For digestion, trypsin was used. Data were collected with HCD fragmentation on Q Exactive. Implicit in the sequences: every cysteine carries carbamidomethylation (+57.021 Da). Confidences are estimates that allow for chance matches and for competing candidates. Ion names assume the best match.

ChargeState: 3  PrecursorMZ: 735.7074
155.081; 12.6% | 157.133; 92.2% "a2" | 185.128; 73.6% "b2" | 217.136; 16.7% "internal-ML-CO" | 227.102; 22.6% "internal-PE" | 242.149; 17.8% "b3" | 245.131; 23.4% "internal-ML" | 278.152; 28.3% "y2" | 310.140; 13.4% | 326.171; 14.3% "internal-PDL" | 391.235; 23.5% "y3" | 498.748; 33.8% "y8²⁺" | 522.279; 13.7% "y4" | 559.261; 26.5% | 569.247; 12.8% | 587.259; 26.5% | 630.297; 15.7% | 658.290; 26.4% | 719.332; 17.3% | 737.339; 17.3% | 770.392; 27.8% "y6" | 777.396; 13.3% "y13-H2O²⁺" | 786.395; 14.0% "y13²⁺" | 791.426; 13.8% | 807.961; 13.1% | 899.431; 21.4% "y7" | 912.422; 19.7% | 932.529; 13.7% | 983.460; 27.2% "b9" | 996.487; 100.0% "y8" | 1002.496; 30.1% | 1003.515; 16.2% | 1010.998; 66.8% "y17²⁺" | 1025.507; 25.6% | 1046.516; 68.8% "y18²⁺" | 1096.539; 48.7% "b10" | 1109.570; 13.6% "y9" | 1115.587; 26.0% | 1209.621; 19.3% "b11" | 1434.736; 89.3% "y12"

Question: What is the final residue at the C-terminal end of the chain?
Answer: K, that is, lysine.

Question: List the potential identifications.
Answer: IAGYQTHPDLLPETFMLMK
P(correct): 99%

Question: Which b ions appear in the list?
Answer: b2, b3, b9, b10 and b11.

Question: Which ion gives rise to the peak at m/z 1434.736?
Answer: Ion: y12. m/z: 1434.736. Corresponds to the last 12 residues (PDLLPETFMLMK), charge 1+.

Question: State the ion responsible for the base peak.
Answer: The identity of the m/z 996.487 peak is y8: the last 8 residues (PETFMLMK), charge 1+.